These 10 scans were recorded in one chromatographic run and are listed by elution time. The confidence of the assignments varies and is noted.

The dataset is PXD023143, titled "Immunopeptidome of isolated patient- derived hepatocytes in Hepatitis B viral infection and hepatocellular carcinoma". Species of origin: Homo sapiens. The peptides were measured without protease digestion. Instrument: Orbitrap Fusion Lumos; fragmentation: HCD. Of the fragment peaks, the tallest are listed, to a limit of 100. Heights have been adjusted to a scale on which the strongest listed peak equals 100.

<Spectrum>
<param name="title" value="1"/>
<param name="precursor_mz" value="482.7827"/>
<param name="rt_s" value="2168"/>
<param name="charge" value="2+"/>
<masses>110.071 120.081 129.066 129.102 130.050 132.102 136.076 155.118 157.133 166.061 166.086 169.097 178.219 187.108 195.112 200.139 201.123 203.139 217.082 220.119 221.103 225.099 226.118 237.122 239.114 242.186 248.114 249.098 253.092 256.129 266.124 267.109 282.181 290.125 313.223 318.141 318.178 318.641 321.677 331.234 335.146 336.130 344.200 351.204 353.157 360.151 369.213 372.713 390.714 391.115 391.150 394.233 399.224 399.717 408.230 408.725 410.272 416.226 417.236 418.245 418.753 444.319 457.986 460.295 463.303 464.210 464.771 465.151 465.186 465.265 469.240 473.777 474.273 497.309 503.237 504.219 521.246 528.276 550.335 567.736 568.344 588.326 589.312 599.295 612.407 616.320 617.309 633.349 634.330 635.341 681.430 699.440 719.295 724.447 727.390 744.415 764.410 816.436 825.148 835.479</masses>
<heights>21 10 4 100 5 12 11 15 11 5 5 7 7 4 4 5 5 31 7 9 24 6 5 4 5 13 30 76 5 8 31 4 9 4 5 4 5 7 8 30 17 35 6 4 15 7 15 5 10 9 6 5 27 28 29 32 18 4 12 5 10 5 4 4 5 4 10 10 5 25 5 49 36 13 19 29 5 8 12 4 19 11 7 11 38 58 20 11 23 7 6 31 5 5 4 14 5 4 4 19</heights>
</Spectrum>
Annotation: 110.071 immonium H; 132.102 y1; 169.097 internal PA; 200.139 internal KA; 203.139 y2; 225.099 internal HS; 242.186 internal LK; 248.114 b2-18; 249.098 b2-17; 256.129 internal SPA; 266.124 b2; 282.181 internal PAL; 313.223 y3-18; 331.234 y3; 335.146 b3-18; 336.130 b3-17; 353.157 b3; 369.213 internal SPAL; 372.713 b7-18^2; 408.230 b8-18^2; 408.725 b8-17^2; 417.236 b8^2; 418.753 y8^2; 444.319 y4; 473.777 prec-18^2; 474.273 prec-17^2; 503.237 b5-18; 504.219 b5-17; 521.246 b5; 612.407 y6; 616.320 b6-18; 617.309 b6-17; 634.330 b6; 681.430 y7-18; 699.440 y7; 744.415 b7-18; 816.436 b8-17
Peptide candidates:
1) QHSPALKAI - 99%
Mass error: +0.7 ppm
Backbone bonds with an ion: 7 of 8
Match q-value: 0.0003

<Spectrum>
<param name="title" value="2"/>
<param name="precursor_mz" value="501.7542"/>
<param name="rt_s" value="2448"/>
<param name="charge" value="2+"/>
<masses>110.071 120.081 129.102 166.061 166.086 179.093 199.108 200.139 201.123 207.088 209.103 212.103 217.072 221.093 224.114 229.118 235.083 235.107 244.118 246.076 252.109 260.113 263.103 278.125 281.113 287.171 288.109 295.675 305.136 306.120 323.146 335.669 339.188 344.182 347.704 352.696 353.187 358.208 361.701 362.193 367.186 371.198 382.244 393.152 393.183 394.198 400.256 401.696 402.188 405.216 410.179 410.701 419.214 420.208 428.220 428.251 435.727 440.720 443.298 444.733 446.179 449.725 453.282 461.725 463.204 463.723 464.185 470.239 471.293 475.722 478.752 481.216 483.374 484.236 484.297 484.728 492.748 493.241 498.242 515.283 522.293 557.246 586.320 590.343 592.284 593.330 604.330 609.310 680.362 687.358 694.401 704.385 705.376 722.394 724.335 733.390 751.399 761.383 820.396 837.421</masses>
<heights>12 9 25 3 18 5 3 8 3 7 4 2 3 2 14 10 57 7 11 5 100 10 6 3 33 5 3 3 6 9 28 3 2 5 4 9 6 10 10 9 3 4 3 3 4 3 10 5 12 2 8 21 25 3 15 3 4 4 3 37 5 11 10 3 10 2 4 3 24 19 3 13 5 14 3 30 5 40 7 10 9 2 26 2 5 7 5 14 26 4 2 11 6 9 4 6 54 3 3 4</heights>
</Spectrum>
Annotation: 110.071 immonium H; 120.081 immonium F; 166.086 y1; 200.139 internal AK; 201.123 internal LD-28; 209.103 internal HA; 224.114 a2; 229.118 internal LD; 235.083 b2-17; 252.109 b2; 263.103 y2-18; 281.113 y2; 287.171 internal SAK; 305.136 b3-18; 306.120 b3-17; 323.146 b3; 352.696 b7-18^2; 353.187 b7-17^2; 358.208 internal ASAK; 361.701 b7^2; 393.152 b4-17; 394.198 y3; 400.256 internal SAKL; 410.179 b4; 410.701 b8-17^2; 419.214 b8^2; 428.251 internal AKLD; 435.727 y8-18^2; 444.733 y8^2; 463.204 b5-18; 464.185 b5-17; 481.216 b5; 492.748 prec-18^2; 493.241 prec-17^2; 522.293 y4; 592.284 b6-17; 593.330 y5; 609.310 b6; 680.362 y6; 694.401 a7; 704.385 b7-18; 722.394 b7; 733.390 y7-18; 751.399 y7; 820.396 b8-17; 837.421 b8
Peptide candidates:
1) NHASAKLDF - 99%
Mass error: +0.8 ppm
Backbone bonds with an ion: 8 of 8
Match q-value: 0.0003

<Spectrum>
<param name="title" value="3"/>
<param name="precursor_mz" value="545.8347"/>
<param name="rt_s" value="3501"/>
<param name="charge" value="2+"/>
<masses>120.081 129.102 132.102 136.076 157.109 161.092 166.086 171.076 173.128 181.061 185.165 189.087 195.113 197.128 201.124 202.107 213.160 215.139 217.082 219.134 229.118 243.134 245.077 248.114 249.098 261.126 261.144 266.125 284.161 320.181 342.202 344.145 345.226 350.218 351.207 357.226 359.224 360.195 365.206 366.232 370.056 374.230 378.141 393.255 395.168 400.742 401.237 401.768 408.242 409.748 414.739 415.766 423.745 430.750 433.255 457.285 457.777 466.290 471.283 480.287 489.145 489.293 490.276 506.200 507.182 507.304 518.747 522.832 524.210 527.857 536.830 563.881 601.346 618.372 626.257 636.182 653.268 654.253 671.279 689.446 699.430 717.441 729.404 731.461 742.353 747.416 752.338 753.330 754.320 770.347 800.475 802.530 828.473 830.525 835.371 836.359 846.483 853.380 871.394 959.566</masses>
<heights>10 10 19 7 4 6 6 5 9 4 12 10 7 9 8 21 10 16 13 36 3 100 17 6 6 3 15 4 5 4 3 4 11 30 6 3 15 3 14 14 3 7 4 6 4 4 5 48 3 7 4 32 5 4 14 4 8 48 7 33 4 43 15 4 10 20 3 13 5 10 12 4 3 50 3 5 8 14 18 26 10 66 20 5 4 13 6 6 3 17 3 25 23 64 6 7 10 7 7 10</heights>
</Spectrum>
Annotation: 132.102 y1; 136.076 immonium Y; 243.134 y2-18; 261.144 y2; 342.202 internal VLE; 350.218 b6-18^2; 359.224 b6^2; 374.230 y3; 415.766 b7^2; 433.255 b3; 471.283 b8-18^2; 480.287 b8^2; 490.276 b4; 536.830 prec-18^2; 601.346 b5-17; 618.372 b5; 689.446 a6; 699.430 b6-18; 717.441 b6; 802.530 a7; 830.525 b7; 959.566 b8
Peptide candidates:
1) RYLGKVLEL - 99%
Mass error: +0.2 ppm
Backbone bonds with an ion: 6 of 8
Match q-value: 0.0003
Likely interfering peptide: QHEEFVTSL/2 at m/z 545.27, with 219.134 y2; 266.125 b2; 320.181 y3; 395.168 b3; 524.210 b4; 671.279 b5; 770.347 b6; 871.394 b7

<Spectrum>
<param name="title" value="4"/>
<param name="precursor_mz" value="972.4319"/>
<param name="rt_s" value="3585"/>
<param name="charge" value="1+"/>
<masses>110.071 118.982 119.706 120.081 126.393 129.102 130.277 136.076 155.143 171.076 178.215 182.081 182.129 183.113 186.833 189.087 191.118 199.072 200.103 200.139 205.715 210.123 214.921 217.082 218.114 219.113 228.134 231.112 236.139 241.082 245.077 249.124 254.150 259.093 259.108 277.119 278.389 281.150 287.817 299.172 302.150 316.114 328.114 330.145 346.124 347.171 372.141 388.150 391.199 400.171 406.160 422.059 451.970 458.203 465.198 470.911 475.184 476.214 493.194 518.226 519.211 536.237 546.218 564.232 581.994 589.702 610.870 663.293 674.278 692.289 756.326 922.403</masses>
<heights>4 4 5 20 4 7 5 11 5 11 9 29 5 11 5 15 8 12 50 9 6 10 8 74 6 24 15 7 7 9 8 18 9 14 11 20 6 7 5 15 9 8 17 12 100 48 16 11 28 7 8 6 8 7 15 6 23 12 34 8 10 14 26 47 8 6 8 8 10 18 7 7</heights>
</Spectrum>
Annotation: 120.081 immonium F; 136.076 immonium Y; 182.081 y1; 189.087 a2; 217.082 b2; 281.150 y2; 299.172 internal AQV; 346.124 b3; 347.171 internal FAQ; 388.150 internal EEF-18; 391.199 y3-18; 406.160 internal EEF; 465.198 a4; 475.184 b4-18; 476.214 internal EFAQ; 493.194 b4; 536.237 a5; 546.218 b5-18; 564.232 b5; 674.278 b6-18; 692.289 b6
Peptide candidates:
1) SEEFAQVY - 99%
Mass error: +1.0 ppm
Backbone bonds with an ion: 6 of 7
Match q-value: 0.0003

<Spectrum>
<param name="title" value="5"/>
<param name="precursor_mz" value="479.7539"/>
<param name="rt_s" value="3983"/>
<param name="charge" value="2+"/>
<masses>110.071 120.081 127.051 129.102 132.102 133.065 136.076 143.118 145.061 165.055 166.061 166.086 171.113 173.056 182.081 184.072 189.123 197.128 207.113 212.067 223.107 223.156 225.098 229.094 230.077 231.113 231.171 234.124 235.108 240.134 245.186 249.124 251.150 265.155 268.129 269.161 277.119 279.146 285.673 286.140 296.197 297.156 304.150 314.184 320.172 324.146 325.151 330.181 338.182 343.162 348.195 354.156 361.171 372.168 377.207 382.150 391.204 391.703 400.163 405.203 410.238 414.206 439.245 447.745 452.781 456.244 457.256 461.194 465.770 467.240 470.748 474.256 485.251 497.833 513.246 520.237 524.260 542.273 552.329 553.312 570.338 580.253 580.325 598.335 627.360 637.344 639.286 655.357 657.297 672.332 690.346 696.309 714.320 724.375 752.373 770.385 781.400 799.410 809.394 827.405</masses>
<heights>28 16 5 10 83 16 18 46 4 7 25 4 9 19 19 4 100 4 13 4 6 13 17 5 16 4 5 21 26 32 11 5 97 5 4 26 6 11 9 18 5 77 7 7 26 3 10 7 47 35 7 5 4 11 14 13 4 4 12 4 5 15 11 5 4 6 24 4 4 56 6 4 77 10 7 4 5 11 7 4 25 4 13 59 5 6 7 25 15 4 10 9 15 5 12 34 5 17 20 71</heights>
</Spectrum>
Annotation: 110.071 immonium H; 120.081 immonium F; 132.102 y1; 145.061 internal GD-28; 171.113 y2-18; 173.056 internal GD; 189.123 y2; 207.113 internal SF-28; 223.156 a2; 225.098 internal HS; 230.077 internal GDG; 234.124 b4-18^2; 235.108 internal SF; 251.150 b2; 286.140 y3-18; 304.150 y3; 320.172 b3-18; 338.182 b3; 343.162 y4-18; 354.156 internal HSF-18; 361.171 y4; 372.168 internal HSF; 405.203 b8-18^2; 414.206 b8^2; 456.244 y5-18; 457.256 a4; 467.240 b4-18; 470.748 prec-18^2; 474.256 y5; 485.251 b4; 570.338 a5; 580.325 b5-18; 598.335 b5; 627.360 a6; 637.344 b6-18; 655.357 b6; 690.346 y7-18; 752.373 b7-18; 770.385 b7; 799.410 a8; 809.394 b8-18; 827.405 b8
Peptide candidates:
1) IHSFIGDGL - 99%
Mass error: +1.3 ppm
Backbone bonds with an ion: 7 of 8
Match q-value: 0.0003

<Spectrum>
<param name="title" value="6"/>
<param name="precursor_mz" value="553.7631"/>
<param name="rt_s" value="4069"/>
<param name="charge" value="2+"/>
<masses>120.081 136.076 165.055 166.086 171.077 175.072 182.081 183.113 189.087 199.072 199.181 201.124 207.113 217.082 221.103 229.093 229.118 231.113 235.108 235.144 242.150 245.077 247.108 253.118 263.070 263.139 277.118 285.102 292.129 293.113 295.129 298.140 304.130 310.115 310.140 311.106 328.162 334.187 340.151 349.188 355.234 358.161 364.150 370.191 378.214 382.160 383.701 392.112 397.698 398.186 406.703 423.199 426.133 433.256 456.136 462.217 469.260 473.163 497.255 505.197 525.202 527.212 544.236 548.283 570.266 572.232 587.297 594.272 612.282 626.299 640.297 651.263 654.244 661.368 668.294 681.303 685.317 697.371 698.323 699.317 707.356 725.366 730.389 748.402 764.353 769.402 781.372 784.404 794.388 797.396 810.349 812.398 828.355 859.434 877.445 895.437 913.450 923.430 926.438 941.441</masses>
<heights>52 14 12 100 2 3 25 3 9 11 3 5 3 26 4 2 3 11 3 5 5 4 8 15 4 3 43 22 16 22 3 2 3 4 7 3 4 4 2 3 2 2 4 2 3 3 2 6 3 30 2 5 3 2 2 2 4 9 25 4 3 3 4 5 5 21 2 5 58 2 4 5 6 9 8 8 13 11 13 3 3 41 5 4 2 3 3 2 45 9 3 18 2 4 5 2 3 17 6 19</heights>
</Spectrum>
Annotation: 120.081 immonium F; 166.086 y1; 183.113 internal IS-18; 189.087 internal SE-28; 199.072 internal SE-18; 201.124 internal IS; 217.082 internal SE; 221.103 b2-64; 229.118 internal DI; 277.118 y2-18; 285.102 b2; 295.129 y2; 334.187 b3-64; 364.150 y3-18; 370.191 a3; 382.160 y3; 397.698 b7-18^2; 398.186 b3; 406.703 b7^2; 433.256 b4-64; 462.217 b8-18^2; 469.260 a4; 497.255 b4; 548.283 b5-64; 594.272 b5-18; 612.282 b5; 661.368 b6-64; 697.371 a6; 707.356 b6-18; 725.366 b6; 748.402 b7-64; 784.404 a7; 794.388 b7-18; 812.398 b7; 877.445 b8-64; 913.450 a8; 923.430 b8-18; 941.441 b8
Peptide candidates:
1) M[+15.9949]HLVDISEF - 99%
Mass error: +0.2 ppm
Backbone bonds with an ion: 7 of 8
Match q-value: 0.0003

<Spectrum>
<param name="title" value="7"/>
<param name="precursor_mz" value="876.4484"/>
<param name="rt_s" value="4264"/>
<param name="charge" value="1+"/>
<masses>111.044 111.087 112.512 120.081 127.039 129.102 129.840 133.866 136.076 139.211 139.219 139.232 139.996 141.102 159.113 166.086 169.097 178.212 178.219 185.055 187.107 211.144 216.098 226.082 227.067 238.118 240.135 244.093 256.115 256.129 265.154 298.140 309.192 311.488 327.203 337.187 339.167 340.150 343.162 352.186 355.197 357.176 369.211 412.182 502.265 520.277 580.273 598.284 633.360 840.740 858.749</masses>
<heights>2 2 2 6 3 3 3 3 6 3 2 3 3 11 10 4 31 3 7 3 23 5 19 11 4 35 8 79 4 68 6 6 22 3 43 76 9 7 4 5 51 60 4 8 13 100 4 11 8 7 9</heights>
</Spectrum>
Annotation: 120.081 immonium F; 166.086 y1; 216.098 a2; 244.093 b2; 355.197 internal IPSG; 357.176 b3; 502.265 y5-18; 520.277 y5; 580.273 b6-18; 598.284 b6; 633.360 y6
Peptide candidates:
1) ENIPSGIF - 70%
2) NEIPASVF - 15%

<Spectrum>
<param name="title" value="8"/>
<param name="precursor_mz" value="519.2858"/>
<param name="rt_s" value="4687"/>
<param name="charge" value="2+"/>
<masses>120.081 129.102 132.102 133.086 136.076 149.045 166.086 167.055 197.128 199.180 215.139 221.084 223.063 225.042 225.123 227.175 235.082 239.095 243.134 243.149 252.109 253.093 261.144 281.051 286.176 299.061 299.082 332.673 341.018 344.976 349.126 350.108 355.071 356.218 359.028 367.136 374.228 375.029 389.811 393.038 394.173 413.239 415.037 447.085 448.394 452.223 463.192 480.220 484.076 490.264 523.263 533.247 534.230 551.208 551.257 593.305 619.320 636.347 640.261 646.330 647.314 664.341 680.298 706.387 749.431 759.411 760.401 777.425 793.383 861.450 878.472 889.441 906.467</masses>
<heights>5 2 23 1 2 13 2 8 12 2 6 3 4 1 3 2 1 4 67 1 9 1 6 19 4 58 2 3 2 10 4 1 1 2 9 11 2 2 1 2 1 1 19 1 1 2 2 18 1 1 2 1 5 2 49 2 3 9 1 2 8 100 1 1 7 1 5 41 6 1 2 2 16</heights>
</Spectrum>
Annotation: 132.102 y1; 199.180 internal LL-28; 227.175 internal LL; 235.082 b2-17; 243.134 y2-18; 252.109 b2; 253.093 internal HD; 261.144 y2; 332.673 b6^2; 349.126 b3-18; 350.108 b3-17; 356.218 y3-18; 367.136 b3; 374.228 y3; 413.239 internal DIAL; 452.223 a4; 463.192 b4-17; 480.220 b4; 523.263 a5; 533.247 b5-18; 534.230 b5-17; 551.257 b5; 636.347 a6; 646.330 b6-18; 647.314 b6-17; 664.341 b6; 749.431 a7; 759.411 b7-18; 760.401 b7-17; 777.425 b7; 878.472 a8; 889.441 b8-17; 906.467 b8
Peptide candidates:
1) NHDIALLEL - 99%
Mass error: +1.7 ppm
Backbone bonds with an ion: 7 of 8
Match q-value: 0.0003

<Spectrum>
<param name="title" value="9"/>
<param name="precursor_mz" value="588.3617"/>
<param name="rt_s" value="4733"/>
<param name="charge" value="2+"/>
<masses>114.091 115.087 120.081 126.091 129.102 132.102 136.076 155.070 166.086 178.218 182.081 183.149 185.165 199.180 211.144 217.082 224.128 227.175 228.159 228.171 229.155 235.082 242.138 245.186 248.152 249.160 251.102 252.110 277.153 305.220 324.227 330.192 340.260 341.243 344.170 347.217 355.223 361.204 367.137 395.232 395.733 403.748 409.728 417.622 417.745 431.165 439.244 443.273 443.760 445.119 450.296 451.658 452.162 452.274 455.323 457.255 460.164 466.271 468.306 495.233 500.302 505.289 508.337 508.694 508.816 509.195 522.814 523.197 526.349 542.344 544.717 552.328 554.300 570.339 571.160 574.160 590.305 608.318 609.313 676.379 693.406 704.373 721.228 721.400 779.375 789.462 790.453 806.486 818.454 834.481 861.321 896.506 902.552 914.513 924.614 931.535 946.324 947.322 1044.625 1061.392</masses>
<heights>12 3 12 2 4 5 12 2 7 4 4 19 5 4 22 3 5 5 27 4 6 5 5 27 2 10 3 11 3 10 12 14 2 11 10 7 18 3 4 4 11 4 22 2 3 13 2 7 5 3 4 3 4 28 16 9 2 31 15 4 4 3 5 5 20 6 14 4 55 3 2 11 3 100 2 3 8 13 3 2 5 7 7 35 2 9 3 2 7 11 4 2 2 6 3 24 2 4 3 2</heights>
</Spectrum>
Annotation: 114.091 y1-18; 132.102 y1; 227.175 y2-18; 235.082 b2-17; 245.186 y2; 252.110 b2; 324.227 internal LIP; 340.260 y3-18; 361.204 b6^2; 367.137 b3; 409.728 b7^2; 455.323 y4; 466.271 b8^2; 495.233 b4; 522.814 b9^2; 590.305 b5-18; 608.318 b5; 693.406 a6; 704.373 b6-17; 721.400 b6; 790.453 a7; 818.454 b7; 914.513 b8-17; 924.614 y8; 931.535 b8; 1044.625 b9
Peptide candidates:
1) NHDKLIPLLL - 99%
Mass error: +1.2 ppm
Backbone bonds with an ion: 8 of 9
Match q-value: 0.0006

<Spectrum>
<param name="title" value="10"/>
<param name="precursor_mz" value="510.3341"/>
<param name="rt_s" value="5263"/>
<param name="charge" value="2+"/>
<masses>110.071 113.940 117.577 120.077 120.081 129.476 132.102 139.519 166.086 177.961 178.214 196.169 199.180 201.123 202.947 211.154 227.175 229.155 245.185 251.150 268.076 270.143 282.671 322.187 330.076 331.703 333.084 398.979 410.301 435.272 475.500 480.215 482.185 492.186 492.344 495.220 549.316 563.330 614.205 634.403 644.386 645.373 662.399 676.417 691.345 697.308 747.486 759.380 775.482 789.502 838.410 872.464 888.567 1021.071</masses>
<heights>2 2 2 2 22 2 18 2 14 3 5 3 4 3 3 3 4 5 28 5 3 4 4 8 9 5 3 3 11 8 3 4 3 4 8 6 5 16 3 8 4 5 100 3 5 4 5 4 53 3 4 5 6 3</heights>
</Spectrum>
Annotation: 110.071 immonium H; 132.102 y1; 227.175 y2-18; 245.185 y2; 251.150 b2; 322.187 b3; 331.703 b6^2; 435.272 b4; 563.330 b5; 634.403 a6; 644.386 b6-18; 645.373 b6-17; 662.399 b6; 747.486 a7; 775.482 b7; 888.567 b8
Peptide candidates:
1) LHALQVLLL - 99%
Mass error: -0.2 ppm
Backbone bonds with an ion: 7 of 8
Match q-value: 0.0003